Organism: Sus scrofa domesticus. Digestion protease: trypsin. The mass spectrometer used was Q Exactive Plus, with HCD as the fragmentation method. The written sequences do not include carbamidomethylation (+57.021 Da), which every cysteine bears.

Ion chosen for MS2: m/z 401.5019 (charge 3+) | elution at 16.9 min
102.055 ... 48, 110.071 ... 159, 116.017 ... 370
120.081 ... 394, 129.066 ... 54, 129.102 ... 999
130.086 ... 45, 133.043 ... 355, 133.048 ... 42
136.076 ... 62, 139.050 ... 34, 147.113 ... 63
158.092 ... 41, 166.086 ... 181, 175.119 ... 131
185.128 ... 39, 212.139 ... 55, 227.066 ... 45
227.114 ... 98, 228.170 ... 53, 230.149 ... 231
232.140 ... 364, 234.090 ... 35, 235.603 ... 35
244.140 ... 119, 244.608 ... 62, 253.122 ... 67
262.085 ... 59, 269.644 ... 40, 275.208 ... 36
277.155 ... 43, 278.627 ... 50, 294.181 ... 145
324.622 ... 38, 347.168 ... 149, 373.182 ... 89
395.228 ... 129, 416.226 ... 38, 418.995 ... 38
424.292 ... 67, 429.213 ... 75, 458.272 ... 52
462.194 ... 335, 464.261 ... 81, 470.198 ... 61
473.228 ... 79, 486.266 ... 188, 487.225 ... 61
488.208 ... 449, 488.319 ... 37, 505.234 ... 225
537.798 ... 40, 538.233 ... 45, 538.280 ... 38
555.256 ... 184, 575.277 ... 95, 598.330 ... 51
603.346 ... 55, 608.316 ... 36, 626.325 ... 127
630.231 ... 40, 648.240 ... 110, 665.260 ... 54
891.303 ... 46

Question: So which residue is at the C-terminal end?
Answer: It is phenylalanine (F).

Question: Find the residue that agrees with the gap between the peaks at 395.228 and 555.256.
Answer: Gap 160.028: cysteine (C) with carbamidomethylation, residue mass 160.031.

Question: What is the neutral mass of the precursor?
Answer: Neutral mass: 1201.484 Da; formula: (m/z − 1.00728) × 3.

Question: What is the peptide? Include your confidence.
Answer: SREDCCTKF
Certainty: 99%

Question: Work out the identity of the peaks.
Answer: b4 488.208, F immonium 120.081, C(cam) immonium 133.043, y4 555.256, y1 166.086, y2 294.181, y3 395.228, b2 244.140, b5 648.240, b2-NH3 227.114, b3 373.182, b4^2 244.608, b4-H2O 470.198, E immonium 102.055, b7-H2O 891.303, y4-NH3 538.233, y2-NH3 277.155, b5-H2O 630.231, b5^2 324.622, b4-H2O^2 235.603

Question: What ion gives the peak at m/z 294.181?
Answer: It is y2 at m/z 294.181: the last 2 residues (KF), charge 1+.

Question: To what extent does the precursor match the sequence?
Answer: The deviation from the calculated m/z of 401.5025 is -1.4 ppm.